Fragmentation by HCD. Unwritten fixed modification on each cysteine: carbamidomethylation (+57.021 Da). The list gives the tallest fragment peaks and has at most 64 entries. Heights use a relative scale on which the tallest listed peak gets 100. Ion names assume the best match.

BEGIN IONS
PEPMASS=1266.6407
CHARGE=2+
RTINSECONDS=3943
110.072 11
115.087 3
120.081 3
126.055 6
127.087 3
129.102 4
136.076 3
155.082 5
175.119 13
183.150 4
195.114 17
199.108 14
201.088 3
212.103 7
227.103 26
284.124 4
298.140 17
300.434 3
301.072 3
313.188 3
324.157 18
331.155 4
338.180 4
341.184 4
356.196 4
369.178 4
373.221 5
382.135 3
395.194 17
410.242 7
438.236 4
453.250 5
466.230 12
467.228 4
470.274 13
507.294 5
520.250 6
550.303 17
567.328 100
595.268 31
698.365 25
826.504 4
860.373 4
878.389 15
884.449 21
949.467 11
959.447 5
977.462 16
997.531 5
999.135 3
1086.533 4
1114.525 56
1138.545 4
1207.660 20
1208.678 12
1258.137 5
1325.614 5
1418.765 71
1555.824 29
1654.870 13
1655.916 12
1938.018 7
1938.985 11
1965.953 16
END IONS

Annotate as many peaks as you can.
175.119,y1 +R
373.221,y3 +PT
470.274,y4 +P
567.328,y5 +P
698.365,y6 +M
884.449,y7 +W
997.531,y8 +L
1207.660,y10 +PL
1418.765,y12 +PN
1555.824,y13 +H
1938.018,y17
195.114,b2 +PP
324.157,b3 +E
395.194,b4 +A
466.230,b5 +A
595.268,b6 +E
878.389,b9 +GPE
977.462,b10 +V
1114.525,b11 +H
1325.614,b13 +PN
1965.953,b18
356.196,y3-NH3
453.250,y4-NH3
550.303,y5-NH3
860.373,b9-H2O
959.447,b10-H2O
438.236,a5
949.467,a10
1258.137,precursor-NH3^2+
127.087,GP-CO internal
155.082,GP internal
199.108,PT internal
201.088,EA internal
212.103,PN internal
227.103,PE internal
284.124,EGP internal
298.140,PEA internal
369.178,PEAA internal
110.072,H immonium

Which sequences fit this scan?
PPEAAEGPEVHPNPLLWMPPPTR
Confidence: very strong